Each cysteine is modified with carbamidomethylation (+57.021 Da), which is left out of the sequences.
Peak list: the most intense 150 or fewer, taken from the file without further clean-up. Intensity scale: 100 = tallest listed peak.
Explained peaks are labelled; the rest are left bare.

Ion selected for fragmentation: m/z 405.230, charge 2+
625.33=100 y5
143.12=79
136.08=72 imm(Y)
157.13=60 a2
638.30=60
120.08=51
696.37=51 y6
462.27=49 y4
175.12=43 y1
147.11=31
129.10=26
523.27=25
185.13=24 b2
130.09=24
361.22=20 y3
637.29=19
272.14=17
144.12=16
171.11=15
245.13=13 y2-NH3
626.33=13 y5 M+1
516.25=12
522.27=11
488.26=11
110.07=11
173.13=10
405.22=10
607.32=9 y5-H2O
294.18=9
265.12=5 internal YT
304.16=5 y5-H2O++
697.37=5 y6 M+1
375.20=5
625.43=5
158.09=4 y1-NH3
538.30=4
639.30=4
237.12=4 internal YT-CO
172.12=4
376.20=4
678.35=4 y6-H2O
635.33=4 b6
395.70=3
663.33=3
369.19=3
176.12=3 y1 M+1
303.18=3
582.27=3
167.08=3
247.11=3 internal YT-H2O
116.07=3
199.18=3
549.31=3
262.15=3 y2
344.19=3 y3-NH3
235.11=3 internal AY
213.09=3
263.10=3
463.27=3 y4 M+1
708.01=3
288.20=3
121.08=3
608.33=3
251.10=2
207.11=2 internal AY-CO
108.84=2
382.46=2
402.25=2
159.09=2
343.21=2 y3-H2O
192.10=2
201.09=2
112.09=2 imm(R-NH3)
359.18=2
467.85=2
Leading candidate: LAYTVSR - 0.99
Elemental formula: C36H60N10O11
Calculated mass: 808.4443 Da
Intensity explained: 49%
Bond coverage: 6 of 6
Source protein: Neuronatin (NNAT, Q16517)
Protein positions: 60-66
Precursor neutral mass: 808.445 Da
Residues the ladder does not order: none

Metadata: Species sampled: Homo sapiens. Experimental condition: material: tumor tissue; clinical group: adamantinomatous craniopharyngioma. Proteins were digested with trypsin. For these measurements the instrument was Q Exactive Plus and fragmentation was done by HCD.